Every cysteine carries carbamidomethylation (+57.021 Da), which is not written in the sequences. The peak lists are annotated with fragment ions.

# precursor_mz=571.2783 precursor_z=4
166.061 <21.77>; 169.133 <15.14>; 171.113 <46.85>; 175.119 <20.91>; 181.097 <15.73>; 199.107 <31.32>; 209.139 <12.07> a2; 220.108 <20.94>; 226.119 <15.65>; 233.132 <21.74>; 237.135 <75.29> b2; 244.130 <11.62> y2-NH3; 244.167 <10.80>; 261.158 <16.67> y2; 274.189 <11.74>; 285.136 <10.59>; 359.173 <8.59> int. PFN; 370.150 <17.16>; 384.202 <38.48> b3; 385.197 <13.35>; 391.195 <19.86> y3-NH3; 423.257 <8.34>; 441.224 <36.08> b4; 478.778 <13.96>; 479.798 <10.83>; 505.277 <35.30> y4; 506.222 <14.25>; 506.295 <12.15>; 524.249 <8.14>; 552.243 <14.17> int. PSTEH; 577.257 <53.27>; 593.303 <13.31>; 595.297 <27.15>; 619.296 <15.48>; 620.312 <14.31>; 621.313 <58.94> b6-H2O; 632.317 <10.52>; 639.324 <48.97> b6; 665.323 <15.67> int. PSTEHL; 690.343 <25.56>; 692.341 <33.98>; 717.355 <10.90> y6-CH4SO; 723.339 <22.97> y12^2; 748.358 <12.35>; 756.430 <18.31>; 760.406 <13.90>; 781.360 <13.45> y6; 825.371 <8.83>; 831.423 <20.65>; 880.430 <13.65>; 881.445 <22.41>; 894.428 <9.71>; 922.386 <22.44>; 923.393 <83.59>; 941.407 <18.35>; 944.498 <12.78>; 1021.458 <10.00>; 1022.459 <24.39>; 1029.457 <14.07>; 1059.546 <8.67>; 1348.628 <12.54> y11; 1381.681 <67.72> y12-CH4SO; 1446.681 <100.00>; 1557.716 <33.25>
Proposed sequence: VHFGPTPTPSTEHLM(+15.99)EPFNK (secure, 99%)
Molecular formula: C103H152N26O31S | Monoisotopic mass: 2281.0838 Da | Precursor mass error: +0.1 ppm | Intensity explained: 35% | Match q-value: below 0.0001 | Protein match: ACT domain-containing protein (SMACR_08524, A0A8S8ZFD9) | Location: 53-72 | Measured neutral mass: 2281.084 Da | Order not shown by the fragments: V1-H2, P5-T6, P7-T8, S10-L14, M15-E16, P17-F18, N19-K20

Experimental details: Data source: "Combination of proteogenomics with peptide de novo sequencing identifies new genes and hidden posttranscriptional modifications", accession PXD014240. The biological material was derived from Sordaria macrospora. Proteolytic enzyme: trypsin.